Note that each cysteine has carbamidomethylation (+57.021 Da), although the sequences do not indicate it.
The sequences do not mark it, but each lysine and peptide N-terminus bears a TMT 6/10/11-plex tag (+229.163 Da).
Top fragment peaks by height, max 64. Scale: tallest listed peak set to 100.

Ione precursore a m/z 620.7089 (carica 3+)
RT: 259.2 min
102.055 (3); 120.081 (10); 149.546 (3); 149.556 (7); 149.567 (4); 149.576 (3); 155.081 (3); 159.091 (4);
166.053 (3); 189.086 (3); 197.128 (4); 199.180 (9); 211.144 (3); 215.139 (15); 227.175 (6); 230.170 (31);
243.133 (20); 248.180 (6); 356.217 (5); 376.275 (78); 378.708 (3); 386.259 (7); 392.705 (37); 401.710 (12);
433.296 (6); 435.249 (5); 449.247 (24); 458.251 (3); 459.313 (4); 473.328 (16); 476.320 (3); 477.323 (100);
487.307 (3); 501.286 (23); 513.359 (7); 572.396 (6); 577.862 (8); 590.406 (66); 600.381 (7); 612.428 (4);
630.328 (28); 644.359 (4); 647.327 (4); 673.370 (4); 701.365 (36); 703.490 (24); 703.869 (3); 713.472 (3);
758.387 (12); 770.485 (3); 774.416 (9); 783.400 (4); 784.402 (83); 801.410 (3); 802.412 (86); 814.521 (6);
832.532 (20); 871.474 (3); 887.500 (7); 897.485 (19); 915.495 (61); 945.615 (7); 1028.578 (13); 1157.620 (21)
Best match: GVDEATIIEILTK, probability 99%
Mods: only the fixed ones
Matched intensity: 78%
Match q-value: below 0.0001
Neutral mass: 1859.105 Da
Residues the ladder does not order: G1-V2
What each peak is: [(102.055, "E immonium"), (197.128, "TI-H2O internal"), (199.180, "II-CO internal"), (215.139, "TI internal"), (227.175, "II internal"), (230.170, "cleaved tag"), (243.133, "IE internal"), (356.217, "IIE internal"), (376.275, "y1"), (386.259, "b2"), (459.313, "y2-H2O"), (477.323, "y2"), (501.286, "b3"), (572.396, "y3-H2O"), (590.406, "y3"), (630.328, "b4"), (673.370, "a5"), (701.365, "b5"), (703.490, "y4"), (774.416, "a6"), (784.402, "b6-H2O"), (802.412, "b6"), (814.521, "y5-H2O"), (832.532, "y5"), (887.500, "a7"), (897.485, "b7-H2O"), (915.495, "b7"), (945.615, "y6"), (1028.578, "b8"), (1157.620, "b9")]

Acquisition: The sample derives from Sus scrofa domesticus. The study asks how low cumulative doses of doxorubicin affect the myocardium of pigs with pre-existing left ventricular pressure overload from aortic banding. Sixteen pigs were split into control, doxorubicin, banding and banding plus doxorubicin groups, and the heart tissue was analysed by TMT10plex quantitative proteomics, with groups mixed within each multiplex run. The proteins had been digested by trypsin. MS instrument: Orbitrap Fusion | fragmentation: HCD.